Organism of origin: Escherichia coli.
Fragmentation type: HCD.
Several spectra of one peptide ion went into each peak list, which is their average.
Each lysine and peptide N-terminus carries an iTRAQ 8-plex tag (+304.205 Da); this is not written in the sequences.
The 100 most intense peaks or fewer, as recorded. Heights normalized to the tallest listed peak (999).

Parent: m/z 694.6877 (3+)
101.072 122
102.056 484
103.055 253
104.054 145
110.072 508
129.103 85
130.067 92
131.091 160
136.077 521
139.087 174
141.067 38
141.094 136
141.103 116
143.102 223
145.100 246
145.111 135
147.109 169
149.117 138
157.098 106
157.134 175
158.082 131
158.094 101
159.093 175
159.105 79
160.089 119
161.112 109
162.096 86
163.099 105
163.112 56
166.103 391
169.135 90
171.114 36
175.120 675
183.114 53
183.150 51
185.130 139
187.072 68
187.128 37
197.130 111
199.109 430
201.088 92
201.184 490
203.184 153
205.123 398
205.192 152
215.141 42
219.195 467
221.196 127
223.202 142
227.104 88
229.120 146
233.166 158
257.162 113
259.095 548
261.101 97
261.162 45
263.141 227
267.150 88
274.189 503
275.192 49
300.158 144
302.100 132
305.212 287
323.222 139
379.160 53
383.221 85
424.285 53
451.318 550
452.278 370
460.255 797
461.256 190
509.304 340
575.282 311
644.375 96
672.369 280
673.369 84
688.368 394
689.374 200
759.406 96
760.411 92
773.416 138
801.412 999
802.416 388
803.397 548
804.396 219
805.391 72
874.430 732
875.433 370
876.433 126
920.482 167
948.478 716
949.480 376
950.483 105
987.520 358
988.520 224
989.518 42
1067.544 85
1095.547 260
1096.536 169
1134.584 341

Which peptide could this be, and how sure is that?
FGYEFFLADLDGEVR
How sure: 99%

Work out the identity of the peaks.
E immonium	102.056
Y immonium	136.077
int LA-28	157.134
y(1)-17	158.094
y(1)	175.120
int LA	185.130
int AD	187.072
int DL	229.120
int FL-28	233.166
y(2)-17	257.162
int FL	261.162
y(2)	274.189
y(2) isotope	275.192
int LAD	300.158
int DGE	302.100
whole tag	305.212
a(1)	424.285
b(1)	452.278
y(4)	460.255
y(4) isotope	461.256
b(2)	509.304
y(5)	575.282
a(3)	644.375
b(3)	672.369
b(3) isotope	673.369
y(6)	688.368
y(6) isotope	689.374
a(4)	773.416
b(4)	801.412
b(4) isotope	802.416
y(7)	803.397
y(7) isotope	804.396
y(7) 2nd isotope	805.391
y(8)	874.430
y(8) isotope	875.433
y(8) 2nd isotope	876.433
a(5)	920.482
b(5)	948.478
b(5) isotope	949.480
b(5) 2nd isotope	950.483
y(9)	987.520
y(9) isotope	988.520
y(9) 2nd isotope	989.518
a(6)	1067.544
b(6)	1095.547
b(6) isotope	1096.536
y(10)	1134.584

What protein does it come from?
Metalloprotease TldD (tldD, P0AGG8), residues 208 to 222.